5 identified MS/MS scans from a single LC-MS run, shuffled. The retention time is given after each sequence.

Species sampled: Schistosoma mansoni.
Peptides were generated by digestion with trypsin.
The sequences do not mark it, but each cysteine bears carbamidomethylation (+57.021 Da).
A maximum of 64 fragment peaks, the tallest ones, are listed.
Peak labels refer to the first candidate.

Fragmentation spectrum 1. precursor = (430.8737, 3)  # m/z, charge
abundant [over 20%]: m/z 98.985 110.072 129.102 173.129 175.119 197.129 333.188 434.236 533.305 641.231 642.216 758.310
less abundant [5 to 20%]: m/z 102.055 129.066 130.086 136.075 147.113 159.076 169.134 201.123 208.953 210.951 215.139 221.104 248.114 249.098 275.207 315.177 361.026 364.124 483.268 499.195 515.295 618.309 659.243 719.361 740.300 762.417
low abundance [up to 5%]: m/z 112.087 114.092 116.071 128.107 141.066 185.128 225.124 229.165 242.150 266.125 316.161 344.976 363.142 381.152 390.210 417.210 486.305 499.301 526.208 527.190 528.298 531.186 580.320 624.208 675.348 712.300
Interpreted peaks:
175.12 → y1 +R
333.19 → y3 +GT
434.24 → y4 +T
533.31 → y5 +V
266.13 → b2 +QH
381.15 → b3 +D
659.24 → b5 +YD
758.31 → b6 +V
315.18 → y3-H2O
316.16 → y3-NH3
417.21 → y4-NH3
515.30 → y5-H2O
248.11 → b2-H2O
249.10 → b2-NH3
363.14 → b3-H2O
364.12 → b3-NH3
526.21 → b4-H2O
527.19 → b4-NH3
641.23 → b5-H2O
642.22 → b5-NH3
740.30 → b6-H2O
141.07 → internal-TG-H2O
159.08 → internal-TG
173.13 → internal-VT-CO
201.12 → internal-VT
531.19 → internal-HDYD
110.07 → immonium H
112.09 → immonium R-NH3
136.08 → immonium Y
Likeliest peptide: QHDYDVVTGTR
Certainty: almost certain, 99%
Elution time: 26.9 minutes

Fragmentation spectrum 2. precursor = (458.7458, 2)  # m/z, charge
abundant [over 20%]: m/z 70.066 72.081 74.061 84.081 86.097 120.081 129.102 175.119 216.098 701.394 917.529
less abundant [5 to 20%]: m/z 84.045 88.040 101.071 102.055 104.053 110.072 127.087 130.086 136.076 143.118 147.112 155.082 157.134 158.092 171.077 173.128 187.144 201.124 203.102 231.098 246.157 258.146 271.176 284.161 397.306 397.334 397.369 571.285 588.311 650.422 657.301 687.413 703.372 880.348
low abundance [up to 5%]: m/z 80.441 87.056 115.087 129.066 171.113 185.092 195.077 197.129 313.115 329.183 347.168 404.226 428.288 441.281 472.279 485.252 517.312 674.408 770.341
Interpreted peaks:
175.12 → y1 +R
347.17 → y3 +GD
588.31 → y5 +QI
701.39 → y6 +I
216.10 → b2 +TN
329.18 → b3 +I
158.09 → y1-NH3
571.29 → y5-NH3
74.06 → a1
84.05 → immonium Q-NH3
86.10 → immonium L/I
87.06 → immonium N
88.04 → immonium D
101.07 → immonium Q
Likeliest peptide: TNIQIGDR
Certainty: highly likely, 95%
Elution time: 27.6 minutes

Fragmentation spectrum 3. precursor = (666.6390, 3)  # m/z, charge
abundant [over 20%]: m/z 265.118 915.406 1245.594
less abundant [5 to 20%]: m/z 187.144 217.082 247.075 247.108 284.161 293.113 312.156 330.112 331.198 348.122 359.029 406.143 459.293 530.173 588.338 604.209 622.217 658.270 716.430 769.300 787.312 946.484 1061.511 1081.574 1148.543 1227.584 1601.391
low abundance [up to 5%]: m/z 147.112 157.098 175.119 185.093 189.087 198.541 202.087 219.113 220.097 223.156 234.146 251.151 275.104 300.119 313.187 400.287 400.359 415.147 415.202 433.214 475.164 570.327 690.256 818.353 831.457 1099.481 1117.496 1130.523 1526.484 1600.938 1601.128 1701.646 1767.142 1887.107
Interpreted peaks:
147.11 → y1 +K
234.15 → y2 +S
331.20 → y3 +P
459.29 → y4 +K
588.34 → y5 +E
716.43 → y6 +K
831.46 → y7 +D
946.48 → y8 +D
1061.51 → y9 +D
1148.54 → y10 +S
1245.59 → y11 +P
293.11 → b2 +EY
313.19 → y3-H2O
157.10 → y3-H2O++
570.33 → y5-H2O
1130.52 → y10-H2O
1227.58 → y11-H2O
275.10 → b2-H2O
406.14 → b3-H2O
622.22 → b5-H2O
265.12 → a2
185.09 → internal-PS
189.09 → internal-DT-CO
217.08 → internal-DT
247.08 → internal-MD
300.12 → internal-PSD
330.11 → internal-MDT-H2O
348.12 → internal-MDT
415.15 → internal-PSDD
530.17 → internal-PSDDD
658.27 → internal-PSDDDK
Likeliest peptide: EYMDTIPSDDDKEKPSK
Certainty: almost certain, 99%
Elution time: 29.1 minutes

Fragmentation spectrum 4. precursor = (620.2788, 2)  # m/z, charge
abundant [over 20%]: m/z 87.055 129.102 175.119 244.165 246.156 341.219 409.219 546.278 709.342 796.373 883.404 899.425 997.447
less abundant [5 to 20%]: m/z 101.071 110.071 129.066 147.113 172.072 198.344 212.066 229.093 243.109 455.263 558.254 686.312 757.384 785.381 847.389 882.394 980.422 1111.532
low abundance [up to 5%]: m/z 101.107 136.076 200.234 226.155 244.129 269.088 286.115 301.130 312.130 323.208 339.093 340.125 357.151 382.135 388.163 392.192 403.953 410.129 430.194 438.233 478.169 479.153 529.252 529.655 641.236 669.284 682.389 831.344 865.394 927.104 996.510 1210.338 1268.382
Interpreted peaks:
175.12 → y1 +R
246.16 → y2 +A
409.22 → y3 +Y
546.28 → y4 +H
709.34 → y5 +Y
796.37 → y6 +S
883.40 → y7 +S
997.45 → y8 +N
129.07 → b2 +AG
243.11 → b3 +N
357.15 → b4 +N
831.34 → b8
392.19 → y3-NH3
529.25 → y4-NH3
865.39 → y7-H2O
980.42 → y8-NH3
340.13 → b4-NH3
101.07 → a2
172.07 → internal-GN
229.09 → internal-NN
286.12 → internal-GNN
301.13 → internal-YH
388.16 → internal-SYH
87.06 → immonium N
110.07 → immonium H
136.08 → immonium Y
Likeliest peptide: AGNNSSYHYAR
Certainty: almost certain, 99%
Likely also present: KDDAQQVNPPK [z=2] - y1 147.11, b2 244.13, y2 244.17, y3 341.22, b4 430.19, y4 455.26, b5 558.25, y6 682.39, b6 686.31, b7 785.38, b8 899.43, y9 996.51, y10 1111.53
Elution time: 17.2 minutes

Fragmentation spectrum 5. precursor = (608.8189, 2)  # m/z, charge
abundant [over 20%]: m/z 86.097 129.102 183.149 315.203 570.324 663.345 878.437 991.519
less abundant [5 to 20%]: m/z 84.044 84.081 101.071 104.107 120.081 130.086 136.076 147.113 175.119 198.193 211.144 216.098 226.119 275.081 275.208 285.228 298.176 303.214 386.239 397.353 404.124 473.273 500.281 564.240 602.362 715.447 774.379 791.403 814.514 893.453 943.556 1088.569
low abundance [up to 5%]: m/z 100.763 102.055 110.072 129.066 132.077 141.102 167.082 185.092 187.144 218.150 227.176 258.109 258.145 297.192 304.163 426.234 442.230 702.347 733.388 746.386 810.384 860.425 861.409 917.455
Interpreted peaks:
147.11 → y1 +K
218.15 → y2 +A
315.20 → y3 +P
386.24 → y4 +A
500.28 → y5 +N
663.35 → y6 +Y
791.40 → y7 +Q
878.44 → y8 +S
991.52 → y9 +L
1088.57 → y10 +P
129.07 → b2 +GA
226.12 → b3 +P
426.23 → b5 +LS
129.10 → y1-H2O
130.09 → y1-NH3
297.19 → y3-H2O
298.18 → y3-NH3
774.38 → y7-NH3
860.43 → y8-H2O
861.41 → y8-NH3
101.07 → a2
183.15 → internal-PL-CO
211.14 → internal-PL
216.10 → internal-SQ
84.04 → immonium Q-NH3
84.08 → immonium K-NH3
86.10 → immonium L/I
136.08 → immonium Y
Likeliest peptide: GAPLSQYNAPAK
Certainty: almost certain, 99%
Elution time: 30.1 minutes